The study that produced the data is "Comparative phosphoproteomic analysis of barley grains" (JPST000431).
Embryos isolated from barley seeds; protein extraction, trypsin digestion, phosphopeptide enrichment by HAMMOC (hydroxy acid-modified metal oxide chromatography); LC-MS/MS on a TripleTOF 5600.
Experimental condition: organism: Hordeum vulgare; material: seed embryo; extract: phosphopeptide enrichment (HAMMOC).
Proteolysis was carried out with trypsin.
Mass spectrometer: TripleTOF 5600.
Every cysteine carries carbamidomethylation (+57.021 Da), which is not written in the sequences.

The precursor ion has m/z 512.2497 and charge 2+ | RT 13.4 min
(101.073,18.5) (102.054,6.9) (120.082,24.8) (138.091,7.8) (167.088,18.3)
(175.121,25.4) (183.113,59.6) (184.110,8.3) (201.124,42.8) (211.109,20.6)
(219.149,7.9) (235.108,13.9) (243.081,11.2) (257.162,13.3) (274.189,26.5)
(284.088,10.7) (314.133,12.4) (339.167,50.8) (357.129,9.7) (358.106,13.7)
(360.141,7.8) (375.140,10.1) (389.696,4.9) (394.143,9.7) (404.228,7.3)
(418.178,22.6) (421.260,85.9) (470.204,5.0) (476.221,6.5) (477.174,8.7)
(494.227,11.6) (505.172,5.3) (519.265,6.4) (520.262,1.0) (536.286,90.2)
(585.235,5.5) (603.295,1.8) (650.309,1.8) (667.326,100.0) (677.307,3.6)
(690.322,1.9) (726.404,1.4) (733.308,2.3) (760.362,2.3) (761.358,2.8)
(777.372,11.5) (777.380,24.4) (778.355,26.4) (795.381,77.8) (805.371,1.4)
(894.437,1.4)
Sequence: EVQMDFVR - almost certain
PTMs: none
Cleavages seen: 7 of 7
Precursor neutral mass: 1022.485 Da
Residues whose order the peaks leave open: none
Peak assignments: [(175.121, "y1"), (274.189, "y2"), (421.260, "y3"), (536.286, "y4"), (667.326, "y5"), (795.381, "y6"), (894.437, "y7"), (257.162, "y2-NH3"), (404.228, "y3-NH3"), (519.265, "y4-NH3"), (650.309, "y5-NH3"), (777.372, "y6-H2O"), (778.355, "y6-NH3"), (211.109, "b2-H2O"), (339.167, "b3-H2O"), (470.204, "b4-H2O"), (585.235, "b5-H2O"), (102.054, "a1"), (201.124, "a2"), (394.143, "internal MDF"), (120.082, "imm. F")]